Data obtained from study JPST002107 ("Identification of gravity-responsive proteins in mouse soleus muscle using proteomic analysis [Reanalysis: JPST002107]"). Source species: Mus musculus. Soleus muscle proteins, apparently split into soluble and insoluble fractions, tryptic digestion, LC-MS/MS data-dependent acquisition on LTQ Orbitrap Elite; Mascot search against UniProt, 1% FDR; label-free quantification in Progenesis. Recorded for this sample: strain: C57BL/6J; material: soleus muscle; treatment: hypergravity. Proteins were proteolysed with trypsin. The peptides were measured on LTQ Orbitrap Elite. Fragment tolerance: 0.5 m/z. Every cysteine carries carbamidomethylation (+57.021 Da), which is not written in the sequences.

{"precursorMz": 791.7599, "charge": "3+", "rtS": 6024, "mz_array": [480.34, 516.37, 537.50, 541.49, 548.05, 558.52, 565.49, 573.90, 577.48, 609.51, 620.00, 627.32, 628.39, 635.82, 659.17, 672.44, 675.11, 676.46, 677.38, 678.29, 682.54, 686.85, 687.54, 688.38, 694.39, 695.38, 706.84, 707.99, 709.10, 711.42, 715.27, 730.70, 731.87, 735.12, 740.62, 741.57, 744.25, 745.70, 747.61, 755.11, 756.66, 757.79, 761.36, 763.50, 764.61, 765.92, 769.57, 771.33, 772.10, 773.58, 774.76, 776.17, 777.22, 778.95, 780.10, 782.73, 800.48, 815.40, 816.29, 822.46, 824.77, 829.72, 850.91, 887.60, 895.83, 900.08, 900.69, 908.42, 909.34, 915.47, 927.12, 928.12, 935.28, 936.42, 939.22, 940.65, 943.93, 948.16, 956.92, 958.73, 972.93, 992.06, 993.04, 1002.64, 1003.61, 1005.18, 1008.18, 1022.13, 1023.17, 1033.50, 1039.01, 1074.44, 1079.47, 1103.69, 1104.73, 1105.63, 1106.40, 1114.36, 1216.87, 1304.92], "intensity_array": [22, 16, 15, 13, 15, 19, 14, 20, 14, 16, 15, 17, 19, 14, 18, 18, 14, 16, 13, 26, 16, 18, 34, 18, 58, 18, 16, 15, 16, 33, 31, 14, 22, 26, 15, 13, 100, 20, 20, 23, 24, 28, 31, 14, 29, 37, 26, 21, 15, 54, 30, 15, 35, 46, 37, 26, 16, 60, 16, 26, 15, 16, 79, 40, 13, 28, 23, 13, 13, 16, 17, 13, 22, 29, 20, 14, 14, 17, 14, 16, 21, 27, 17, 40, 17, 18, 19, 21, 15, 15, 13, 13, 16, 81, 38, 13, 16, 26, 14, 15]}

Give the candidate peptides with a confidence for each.
[Gln->pyro-Glu]-QRPDTLKFTSITDSLEQVLAK
Confidence: very strong, 99%

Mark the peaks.
b_4	480.34
y_5	558.52
b_6-H2O	676.46
y_6	687.54
y_6 isotope	688.38
b_6	694.39
b_6 isotope	695.38
b_13++	744.25
y_7	800.48
b_7	822.46
y_8	887.60
y_9	1002.64
y_9 isotope	1003.61
y_18++	1005.18
b_18++	1022.13
y_10	1103.69
y_10 isotope	1104.73
b_20++	1114.36

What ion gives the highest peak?
The identity of the m/z 744.25 peak is b_13++: the first 13 residues (QRPDTLKFTSITD), charge 2+.

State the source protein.
Nebulin (Neb, A0A571BF58), residues 3659 to 3679.

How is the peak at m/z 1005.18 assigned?
Peak m/z 1005.18 -> y_18++: the last 18 residues (DTLKFTSITDSLEQVLAK), charge 2+.